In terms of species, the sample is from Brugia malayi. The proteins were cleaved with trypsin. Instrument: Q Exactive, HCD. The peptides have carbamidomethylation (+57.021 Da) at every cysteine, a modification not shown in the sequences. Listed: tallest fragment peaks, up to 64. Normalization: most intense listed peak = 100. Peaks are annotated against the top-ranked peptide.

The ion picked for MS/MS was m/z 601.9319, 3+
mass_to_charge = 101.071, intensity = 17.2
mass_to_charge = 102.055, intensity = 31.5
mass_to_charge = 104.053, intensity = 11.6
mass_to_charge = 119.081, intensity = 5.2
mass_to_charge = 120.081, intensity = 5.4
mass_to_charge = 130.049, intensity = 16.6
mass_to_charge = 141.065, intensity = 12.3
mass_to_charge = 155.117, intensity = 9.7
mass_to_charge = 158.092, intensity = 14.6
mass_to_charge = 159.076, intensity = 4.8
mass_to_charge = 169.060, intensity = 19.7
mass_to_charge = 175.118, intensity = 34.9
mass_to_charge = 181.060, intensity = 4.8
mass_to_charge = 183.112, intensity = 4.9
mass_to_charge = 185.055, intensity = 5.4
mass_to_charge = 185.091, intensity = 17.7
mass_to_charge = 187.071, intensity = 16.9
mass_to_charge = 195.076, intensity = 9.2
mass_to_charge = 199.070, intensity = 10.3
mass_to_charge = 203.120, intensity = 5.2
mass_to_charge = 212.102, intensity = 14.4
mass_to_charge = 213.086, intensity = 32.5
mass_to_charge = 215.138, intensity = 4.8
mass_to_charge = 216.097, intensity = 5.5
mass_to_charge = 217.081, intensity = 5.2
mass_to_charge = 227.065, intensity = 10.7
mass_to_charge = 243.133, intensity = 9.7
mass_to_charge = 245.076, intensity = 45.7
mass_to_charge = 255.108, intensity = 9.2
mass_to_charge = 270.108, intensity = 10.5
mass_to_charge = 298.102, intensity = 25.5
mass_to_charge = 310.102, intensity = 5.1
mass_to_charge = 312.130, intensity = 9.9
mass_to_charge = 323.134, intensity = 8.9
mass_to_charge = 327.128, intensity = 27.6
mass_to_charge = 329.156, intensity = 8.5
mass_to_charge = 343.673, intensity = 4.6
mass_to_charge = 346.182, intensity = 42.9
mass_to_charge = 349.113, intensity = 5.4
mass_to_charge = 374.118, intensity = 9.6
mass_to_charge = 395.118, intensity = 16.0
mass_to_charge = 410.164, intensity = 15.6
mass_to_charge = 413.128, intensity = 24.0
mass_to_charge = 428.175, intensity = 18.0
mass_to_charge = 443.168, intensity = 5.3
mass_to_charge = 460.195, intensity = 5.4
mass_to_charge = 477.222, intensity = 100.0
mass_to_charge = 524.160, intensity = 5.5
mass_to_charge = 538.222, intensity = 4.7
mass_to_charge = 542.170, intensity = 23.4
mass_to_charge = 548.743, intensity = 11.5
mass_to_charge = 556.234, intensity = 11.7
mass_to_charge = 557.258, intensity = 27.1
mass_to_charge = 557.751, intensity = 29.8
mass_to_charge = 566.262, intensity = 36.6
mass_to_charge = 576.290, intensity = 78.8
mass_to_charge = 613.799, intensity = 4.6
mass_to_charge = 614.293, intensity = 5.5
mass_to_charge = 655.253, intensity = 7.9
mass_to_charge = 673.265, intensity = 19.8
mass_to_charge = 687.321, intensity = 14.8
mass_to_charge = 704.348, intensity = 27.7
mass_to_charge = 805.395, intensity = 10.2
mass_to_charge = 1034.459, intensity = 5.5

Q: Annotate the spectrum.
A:
mz,ion
175.118,y1+ +R
346.182,y3+ +GN
477.222,y4+ +M
576.290,y5+ +V
704.348,y6+ +Q
805.395,y7+ +T
1034.459,y9+ +DN
566.262,y10++ +P
687.321,y12++ +EL
187.071,b2+ +EG
673.265,b6+
158.092,y1-NH3+
329.156,y3-NH3+
460.195,y4-NH3+
557.258,y10-H2O++
557.751,y10-NH3++
613.799,y11-H2O++
614.293,y11-NH3++
169.060,b2-H2O+
298.102,b3-H2O+
413.128,b4-H2O+
542.170,b5-H2O+
655.253,b6-H2O+
102.055,a1+
159.076,a2+
185.091,int(PD-CO)
213.086,int(PD)
215.138,int(EL-CO)
216.097,int(NT)
217.081,int(ED-CO)
227.065,int(ED-H2O)
243.133,int(EL)
245.076,int(ED)
327.128,int(PDN)
374.118,int(EDE)
428.175,int(PDNT)
556.234,int(PDNTQ)
101.071,imm(Q)
104.053,imm(M)

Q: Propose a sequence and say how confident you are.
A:
1. EGEDELPDNTQVMGNR [0.99]

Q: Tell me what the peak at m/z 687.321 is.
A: Peak m/z 687.321 -> y12++: the last 12 residues (ELPDNTQVMGNR), charge 2+.

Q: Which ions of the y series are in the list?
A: y1, y3, y4, y5, y6, y7, y9, y10 and y12.

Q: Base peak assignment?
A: mz=477.222; ion=y4+; description=the last 4 residues (MGNR), charge 1+